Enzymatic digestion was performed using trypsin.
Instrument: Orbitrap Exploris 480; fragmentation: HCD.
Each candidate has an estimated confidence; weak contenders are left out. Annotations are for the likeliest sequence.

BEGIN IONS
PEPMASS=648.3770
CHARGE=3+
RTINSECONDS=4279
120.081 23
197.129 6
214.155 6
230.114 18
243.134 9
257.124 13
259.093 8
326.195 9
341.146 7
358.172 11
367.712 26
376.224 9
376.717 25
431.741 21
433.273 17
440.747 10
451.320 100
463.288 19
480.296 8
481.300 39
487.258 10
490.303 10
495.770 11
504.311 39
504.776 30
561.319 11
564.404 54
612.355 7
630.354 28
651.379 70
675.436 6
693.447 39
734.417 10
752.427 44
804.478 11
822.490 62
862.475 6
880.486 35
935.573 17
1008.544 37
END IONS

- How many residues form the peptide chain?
  Length: 11 residues.

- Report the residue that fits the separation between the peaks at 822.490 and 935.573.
  Delta = 113.083; match: leucine or isoleucine (L/I) (residue mass 113.084).

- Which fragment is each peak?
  [(120.081, "immonium F"), (230.114, "internal TQ"), (243.134, "internal IE"), (257.124, "internal QQ"), (259.093, "internal EE"), (358.172, "internal TQQ"), (433.273, "b1+"), (451.320, "y1+"), (504.311, "b2+"), (564.404, "y2+"), (651.379, "b3+"), (675.436, "y3-H2O+"), (693.447, "y3+"), (734.417, "b4-H2O+"), (752.427, "b4+"), (804.478, "y4-H2O+"), (822.490, "y4+"), (862.475, "b5-H2O+"), (880.486, "b5+"), (935.573, "y5+"), (1008.544, "b6+")]

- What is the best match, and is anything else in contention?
  (tmtpro)-QAFTQQIEELK(tmtpro)
Posterior probability: 0.99

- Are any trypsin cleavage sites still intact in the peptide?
  There are none.

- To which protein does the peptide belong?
  Myosin-2 (MYH2, Q9UKX2), residues 1312 to 1322 (not unique: other genes encoding it, 2).